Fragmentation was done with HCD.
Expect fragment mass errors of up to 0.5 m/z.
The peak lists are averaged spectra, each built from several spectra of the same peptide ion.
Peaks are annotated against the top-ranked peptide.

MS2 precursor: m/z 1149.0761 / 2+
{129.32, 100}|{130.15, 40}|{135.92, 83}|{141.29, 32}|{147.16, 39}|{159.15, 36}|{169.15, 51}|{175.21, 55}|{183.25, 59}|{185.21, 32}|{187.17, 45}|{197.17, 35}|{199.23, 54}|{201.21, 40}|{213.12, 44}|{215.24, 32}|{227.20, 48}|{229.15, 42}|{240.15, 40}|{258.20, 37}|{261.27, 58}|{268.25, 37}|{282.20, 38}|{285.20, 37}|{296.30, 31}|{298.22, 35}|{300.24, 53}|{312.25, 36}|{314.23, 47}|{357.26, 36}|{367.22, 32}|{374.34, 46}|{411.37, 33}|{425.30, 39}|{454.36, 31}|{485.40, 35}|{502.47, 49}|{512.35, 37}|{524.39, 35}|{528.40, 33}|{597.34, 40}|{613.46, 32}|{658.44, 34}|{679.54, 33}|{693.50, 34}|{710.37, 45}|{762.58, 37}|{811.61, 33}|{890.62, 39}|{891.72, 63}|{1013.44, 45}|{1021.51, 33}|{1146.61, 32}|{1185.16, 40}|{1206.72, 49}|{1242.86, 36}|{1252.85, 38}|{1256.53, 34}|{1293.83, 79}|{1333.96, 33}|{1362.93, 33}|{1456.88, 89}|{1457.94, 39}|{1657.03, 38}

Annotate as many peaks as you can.
147.16 [y1 +K], 261.27 [y3 +GG], 374.34 [y4 +L], 502.47 [y5 +Q], 762.58 [y7 +FL], 891.72 [y8 +E], 1206.72 [y10 +WE], 1293.83 [y11 +S], 1456.88 [y12 +Y], 1657.03 [y14 +SI], 229.15 [b2 +VE], 357.26 [b3 +Q], 528.40 [b5 +NG], 454.36 [b4-NH3], 201.21 [a2], 613.46 [a6], 159.15 [imm W], 1457.94 [y12 iso1]

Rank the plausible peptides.
VEQNGLSIYSWEEFLQLGGK
Match probability: 99%
Other candidates: none close

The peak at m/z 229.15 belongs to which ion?
That peak, m/z 229.15, is b2: the first 2 residues (VE), charge 1+.

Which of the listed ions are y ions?
y1, y3, y4, y5, y7, y8, y10, y11, y12 and y14.

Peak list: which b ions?
b2, b3 and b5.